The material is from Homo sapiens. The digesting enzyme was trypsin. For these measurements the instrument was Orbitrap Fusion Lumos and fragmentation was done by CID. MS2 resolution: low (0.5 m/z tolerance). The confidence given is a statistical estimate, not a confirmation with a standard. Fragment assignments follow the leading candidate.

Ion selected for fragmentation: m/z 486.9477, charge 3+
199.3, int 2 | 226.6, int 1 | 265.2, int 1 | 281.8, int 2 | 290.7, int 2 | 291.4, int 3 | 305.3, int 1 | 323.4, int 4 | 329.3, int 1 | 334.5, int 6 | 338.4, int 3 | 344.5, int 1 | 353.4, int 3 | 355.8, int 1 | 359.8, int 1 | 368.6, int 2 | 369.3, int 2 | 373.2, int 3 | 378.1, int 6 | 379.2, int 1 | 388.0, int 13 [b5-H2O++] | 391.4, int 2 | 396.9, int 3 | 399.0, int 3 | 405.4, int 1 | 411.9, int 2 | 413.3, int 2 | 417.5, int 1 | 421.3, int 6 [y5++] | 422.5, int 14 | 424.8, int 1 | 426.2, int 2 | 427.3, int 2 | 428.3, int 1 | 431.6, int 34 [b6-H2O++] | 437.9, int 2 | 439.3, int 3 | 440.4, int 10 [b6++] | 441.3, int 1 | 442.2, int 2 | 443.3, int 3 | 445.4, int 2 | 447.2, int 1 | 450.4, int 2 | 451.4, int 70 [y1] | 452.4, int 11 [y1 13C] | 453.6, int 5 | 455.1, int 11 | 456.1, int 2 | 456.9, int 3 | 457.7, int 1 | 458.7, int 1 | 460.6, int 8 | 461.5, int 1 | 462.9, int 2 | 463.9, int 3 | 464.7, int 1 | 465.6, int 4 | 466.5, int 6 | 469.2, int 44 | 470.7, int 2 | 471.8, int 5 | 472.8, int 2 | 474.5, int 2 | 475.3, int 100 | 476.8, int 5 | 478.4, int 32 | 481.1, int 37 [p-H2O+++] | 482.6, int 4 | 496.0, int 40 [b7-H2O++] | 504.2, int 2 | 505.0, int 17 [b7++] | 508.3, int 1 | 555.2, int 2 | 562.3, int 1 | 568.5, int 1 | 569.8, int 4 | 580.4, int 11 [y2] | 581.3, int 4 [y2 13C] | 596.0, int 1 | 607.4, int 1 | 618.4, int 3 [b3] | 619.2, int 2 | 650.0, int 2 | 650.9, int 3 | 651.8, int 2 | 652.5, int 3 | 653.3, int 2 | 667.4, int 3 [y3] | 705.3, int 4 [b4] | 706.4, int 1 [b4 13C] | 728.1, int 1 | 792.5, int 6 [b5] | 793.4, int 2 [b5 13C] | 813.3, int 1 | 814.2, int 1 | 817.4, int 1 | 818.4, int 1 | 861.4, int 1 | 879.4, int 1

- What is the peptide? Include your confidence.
  [TMTpro]-AEISSSEK[TMTpro], 95%

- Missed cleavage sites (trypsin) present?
  None.

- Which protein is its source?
  E3 ubiquitin-protein ligase UBR5 (UBR5, O95071), residues 1142 to 1149.